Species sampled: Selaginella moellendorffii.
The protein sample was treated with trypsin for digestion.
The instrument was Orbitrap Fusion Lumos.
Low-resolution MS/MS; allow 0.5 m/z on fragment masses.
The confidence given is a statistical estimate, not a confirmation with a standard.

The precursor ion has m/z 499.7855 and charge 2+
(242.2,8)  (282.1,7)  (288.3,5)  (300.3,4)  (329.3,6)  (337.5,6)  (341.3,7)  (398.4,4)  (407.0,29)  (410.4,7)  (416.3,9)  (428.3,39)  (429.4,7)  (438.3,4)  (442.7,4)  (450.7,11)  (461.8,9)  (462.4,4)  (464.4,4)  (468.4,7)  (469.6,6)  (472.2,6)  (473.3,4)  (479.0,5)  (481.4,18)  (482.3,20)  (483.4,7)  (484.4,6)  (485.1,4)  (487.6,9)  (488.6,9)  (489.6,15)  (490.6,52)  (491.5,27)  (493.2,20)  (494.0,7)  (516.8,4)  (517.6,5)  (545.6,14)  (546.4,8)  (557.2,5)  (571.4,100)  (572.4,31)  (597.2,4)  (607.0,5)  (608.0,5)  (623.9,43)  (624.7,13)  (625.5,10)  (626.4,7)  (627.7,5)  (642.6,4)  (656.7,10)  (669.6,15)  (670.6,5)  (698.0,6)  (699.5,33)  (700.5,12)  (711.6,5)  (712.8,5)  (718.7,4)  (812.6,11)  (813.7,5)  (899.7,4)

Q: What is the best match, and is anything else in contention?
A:
* VSIQPGELR: 0.95

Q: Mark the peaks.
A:
ion	m/z
y5	571.4
p-H2O++	490.6
b4	428.3
y6	699.5
y5 M+1	572.4
y7++	407.0
y6 M+1	700.5
y8++	450.7
y7	812.6
b4 M+1	429.4
b4-H2O	410.4
b3-H2O	282.1
y2	288.3
b7	711.6
y7 M+1	813.7
b3	300.3
y8	899.7

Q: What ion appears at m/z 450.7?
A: The ion at m/z 450.7 is y8++, corresponding to the last 8 residues (SIQPGELR), charge 2+.